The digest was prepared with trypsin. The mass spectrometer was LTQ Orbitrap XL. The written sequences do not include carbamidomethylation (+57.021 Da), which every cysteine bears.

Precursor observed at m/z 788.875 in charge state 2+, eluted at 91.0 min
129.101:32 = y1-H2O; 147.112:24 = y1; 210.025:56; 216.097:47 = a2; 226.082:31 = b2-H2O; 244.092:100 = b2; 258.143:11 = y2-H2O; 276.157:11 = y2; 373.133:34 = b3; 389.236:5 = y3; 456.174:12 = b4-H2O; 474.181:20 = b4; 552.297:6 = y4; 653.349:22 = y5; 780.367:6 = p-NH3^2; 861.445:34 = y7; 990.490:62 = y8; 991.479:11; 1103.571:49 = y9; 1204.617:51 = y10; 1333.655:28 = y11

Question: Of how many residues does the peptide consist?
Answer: Residues: 13.

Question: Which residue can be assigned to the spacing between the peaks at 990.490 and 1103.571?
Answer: Gap of 113.081 observed, consistent with residue mass 113.084 for leucine or isoleucine (L/I).

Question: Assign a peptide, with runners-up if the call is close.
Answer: NEETLEAHTYLEK (confidence 99%)

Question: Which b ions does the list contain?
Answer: b2, b3 and b4.

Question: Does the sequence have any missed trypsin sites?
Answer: None.

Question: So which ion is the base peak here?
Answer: Peak m/z 244.092 -> b2: the first 2 residues (NE), charge 1+.